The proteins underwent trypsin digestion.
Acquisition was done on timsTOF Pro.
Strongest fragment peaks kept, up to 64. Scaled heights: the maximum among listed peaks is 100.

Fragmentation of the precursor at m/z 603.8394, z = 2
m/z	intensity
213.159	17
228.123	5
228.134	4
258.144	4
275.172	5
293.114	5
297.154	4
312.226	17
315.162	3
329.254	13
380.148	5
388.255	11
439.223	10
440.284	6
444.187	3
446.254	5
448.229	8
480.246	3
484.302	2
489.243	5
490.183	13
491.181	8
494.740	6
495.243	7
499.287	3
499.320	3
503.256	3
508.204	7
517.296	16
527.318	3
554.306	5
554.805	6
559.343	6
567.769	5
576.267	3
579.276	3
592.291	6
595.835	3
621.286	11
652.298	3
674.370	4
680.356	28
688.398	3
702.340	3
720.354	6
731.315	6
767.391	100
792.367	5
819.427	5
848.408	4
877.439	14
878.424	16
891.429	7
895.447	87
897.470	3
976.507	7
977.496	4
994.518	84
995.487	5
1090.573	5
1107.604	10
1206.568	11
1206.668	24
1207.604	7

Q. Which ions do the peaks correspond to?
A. 275.172 (y2 +QK), 388.255 (y3 +I), 517.296 (y4 +E), 680.356 (y5 +Y), 767.391 (y6 +S), 895.447 (y7 +Q), 448.229 (y7(2+)), 994.518 (y8 +V), 1107.604 (y9 +L), 554.306 (y9(2+)), 213.159 (b2 +VL), 312.226 (b3 +V), 440.284 (b4 +Q), 527.318 (b5 +S), 819.427 (b7 +YE), 258.144 (y2-17), 499.287 (y4-18), 877.439 (y7-18), 878.424 (y7-17), 439.223 (y7-18(2+)), 976.507 (y8-18), 977.496 (y8-17), 489.243 (y8-17(2+)), 1090.573 (y9-17), 499.320 (a5), 1206.668 (p), 228.134 (int VQ), 293.114 (int YE), 380.148 (int SYE), 508.204 (int QSYE), 554.805 (y9(2+) 13C)

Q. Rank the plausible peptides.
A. VLVQSYEIQK - 99%

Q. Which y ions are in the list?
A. y2, y3, y4, y5, y6, y7, y8 and y9.